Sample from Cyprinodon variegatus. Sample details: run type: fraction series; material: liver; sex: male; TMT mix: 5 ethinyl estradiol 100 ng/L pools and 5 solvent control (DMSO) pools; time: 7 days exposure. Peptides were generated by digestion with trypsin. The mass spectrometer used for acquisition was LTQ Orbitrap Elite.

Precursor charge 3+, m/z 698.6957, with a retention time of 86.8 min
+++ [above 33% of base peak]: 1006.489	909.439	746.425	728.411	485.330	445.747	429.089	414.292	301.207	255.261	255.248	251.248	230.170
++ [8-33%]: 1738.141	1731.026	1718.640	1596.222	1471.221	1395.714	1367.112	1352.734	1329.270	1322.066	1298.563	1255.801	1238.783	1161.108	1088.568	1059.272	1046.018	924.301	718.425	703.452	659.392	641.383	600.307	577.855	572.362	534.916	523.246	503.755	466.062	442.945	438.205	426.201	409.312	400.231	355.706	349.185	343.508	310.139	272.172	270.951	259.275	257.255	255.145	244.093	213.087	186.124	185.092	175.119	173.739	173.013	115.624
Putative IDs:
* [+229.1629]-ALASSSVQDPPDPAEQPR - confident
Modifications: a TMT 6/10/11-plex tag on the N-terminus
Formula: C86[13C]4H145N24[15N]O32
Precursor error: +2.9 ppm
Explained intensity: 46%
Cleavages seen: 13 of 17
Protein: von Willebrand factor A domain-containing protein 8 (A0A3Q2E0A9)
Protein positions: 628-645
Stretches of unproven order: V7-D9, P11-D12, A14-E15
Peak annotations: y1+ = 175.119, y2+ = 272.172, y3+ = 400.231, y5+ = 600.307, y6++ = 349.185, y8+ = 909.439, y9+ = 1006.489, y9++ = 503.755, b1+ = 301.207, b2+ = 414.292, b3+ = 485.330, b4+ = 572.362, b5+ = 659.392, b6+ = 746.425, b9+ = 1088.568, y2-NH3+ = 255.145, b5-H2O+ = 641.383, b6-H2O+ = 728.411, a6+ = 718.425, internal DPP = 310.139, internal PAEQ = 426.201, tag ion = 230.170